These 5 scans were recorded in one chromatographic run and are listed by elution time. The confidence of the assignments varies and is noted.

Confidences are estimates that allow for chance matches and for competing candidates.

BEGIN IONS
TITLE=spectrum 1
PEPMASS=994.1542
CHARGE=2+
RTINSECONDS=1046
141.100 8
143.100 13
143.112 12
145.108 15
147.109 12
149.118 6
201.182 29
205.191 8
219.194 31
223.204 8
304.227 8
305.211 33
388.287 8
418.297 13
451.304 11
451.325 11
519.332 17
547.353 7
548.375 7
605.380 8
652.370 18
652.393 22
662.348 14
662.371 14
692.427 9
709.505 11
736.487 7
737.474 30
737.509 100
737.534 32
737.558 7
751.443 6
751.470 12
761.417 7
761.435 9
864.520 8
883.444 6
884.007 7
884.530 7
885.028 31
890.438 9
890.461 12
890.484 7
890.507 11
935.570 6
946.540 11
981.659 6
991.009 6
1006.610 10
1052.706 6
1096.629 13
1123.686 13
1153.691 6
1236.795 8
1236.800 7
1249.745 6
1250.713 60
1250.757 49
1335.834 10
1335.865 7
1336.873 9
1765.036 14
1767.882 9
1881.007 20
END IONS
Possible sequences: no confident match
Neutral mass: 1986.294 Da

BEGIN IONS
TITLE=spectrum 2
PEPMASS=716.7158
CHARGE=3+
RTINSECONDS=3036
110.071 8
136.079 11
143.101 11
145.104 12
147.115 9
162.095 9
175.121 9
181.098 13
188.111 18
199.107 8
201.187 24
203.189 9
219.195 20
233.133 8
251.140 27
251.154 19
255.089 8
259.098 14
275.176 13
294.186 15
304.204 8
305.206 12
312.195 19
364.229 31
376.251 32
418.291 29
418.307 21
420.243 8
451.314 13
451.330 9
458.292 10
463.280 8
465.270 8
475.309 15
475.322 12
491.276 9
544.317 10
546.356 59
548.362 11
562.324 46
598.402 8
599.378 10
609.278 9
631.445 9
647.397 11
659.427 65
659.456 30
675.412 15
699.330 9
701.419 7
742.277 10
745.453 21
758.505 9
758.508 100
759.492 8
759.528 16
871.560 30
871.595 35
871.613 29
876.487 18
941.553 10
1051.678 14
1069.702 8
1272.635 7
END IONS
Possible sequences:
* (+304.21)-LPWDDNNLMFFK(+304.21) - 0.65
Neutral mass: 2147.126 Da
Peak labels:
- b(1)+, 418.291
- y(3)+, 745.453
- y(4)+, 876.487
- y(1)+, 451.314
- cleaved tag, 305.206
- b(8)+, 1272.635
- b(3)+, 701.419

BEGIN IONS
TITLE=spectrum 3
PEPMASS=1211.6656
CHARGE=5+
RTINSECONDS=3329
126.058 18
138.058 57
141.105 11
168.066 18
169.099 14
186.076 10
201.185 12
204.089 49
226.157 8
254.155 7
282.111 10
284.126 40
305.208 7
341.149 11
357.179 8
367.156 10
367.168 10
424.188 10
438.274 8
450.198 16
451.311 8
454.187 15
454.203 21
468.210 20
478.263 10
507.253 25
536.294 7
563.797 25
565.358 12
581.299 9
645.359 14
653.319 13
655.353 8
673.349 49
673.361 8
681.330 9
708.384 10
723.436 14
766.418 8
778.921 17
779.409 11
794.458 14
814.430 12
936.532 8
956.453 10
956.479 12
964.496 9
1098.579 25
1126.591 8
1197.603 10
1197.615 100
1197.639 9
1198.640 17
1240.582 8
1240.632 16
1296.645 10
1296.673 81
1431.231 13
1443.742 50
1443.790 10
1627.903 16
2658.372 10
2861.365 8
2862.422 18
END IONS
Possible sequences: not identified
Neutral mass: 6053.292 Da

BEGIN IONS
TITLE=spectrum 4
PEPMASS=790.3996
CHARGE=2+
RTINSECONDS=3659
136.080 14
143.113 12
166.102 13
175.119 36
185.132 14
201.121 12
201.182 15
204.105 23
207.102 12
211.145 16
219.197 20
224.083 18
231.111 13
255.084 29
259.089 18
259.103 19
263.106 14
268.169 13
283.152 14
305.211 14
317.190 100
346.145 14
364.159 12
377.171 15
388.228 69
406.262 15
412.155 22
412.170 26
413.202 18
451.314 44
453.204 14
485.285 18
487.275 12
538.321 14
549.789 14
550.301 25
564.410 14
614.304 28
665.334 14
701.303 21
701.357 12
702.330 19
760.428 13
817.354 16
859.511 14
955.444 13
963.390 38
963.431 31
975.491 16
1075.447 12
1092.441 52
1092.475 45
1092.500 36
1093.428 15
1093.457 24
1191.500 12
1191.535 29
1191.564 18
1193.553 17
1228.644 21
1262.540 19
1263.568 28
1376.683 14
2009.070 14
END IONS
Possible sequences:
* (+304.21)-TGSNDNDSPAAAR - 0.30
Neutral mass: 1578.785 Da
Peak labels:
- y(3)+, 317.190
- y(4)+, 388.228
- y(1)+, 175.119
- b(10)+, 1263.568
- y(5)+, 485.285
- b(1)+, 406.262
- cleaved tag, 305.211

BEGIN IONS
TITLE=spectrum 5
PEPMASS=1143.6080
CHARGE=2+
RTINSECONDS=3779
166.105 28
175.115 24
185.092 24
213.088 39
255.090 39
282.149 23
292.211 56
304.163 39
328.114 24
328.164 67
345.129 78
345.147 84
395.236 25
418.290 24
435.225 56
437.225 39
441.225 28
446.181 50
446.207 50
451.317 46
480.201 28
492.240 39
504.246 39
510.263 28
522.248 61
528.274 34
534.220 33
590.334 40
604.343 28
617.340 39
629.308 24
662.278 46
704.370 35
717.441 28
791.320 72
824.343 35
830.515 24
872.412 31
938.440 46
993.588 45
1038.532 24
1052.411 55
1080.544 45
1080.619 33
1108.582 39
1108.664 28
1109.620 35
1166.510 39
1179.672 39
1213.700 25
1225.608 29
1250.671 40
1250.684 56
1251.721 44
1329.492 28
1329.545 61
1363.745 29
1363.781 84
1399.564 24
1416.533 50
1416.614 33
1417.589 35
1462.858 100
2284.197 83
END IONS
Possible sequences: none found
Neutral mass: 2285.201 Da

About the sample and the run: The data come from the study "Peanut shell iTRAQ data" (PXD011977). Sample source (organism): Arachis hypogaea. The sample: run type: fraction series; material: shell; extract: high-pH reversed-phase peptide fraction; itraq channels: mixed treatment conditions. enzyme=trypsin. For these measurements the instrument was TripleTOF 5600.